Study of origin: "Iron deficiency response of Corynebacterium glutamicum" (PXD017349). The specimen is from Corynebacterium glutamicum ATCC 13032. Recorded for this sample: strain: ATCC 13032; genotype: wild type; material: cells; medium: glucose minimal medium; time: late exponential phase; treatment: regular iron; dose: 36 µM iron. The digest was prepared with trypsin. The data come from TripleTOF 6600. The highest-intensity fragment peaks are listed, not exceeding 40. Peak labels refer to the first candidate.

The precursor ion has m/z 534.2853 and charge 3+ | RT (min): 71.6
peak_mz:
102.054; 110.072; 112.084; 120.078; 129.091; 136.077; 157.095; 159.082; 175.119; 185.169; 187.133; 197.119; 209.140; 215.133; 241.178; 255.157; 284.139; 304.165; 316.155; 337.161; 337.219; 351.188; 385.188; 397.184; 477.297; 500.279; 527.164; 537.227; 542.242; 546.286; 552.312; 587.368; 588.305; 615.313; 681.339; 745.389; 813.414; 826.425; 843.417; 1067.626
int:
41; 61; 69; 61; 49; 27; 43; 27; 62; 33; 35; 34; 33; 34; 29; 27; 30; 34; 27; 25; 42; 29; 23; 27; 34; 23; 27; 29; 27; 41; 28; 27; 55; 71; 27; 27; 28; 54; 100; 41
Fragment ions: Imm-E (102.054), y1 (175.119), y2 (304.165), y4 (546.286), b5 (615.313), b7 (843.417)
Top hit: RSIEELDVLLEER
Confidence: probable, 90%
PTMs: none; Theoretical neutral mass: 1599.8468 Da; Precursor error: -7.9 ppm; Share of listed intensity explained: 23%; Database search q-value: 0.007; Measured neutral mass: 1599.834 Da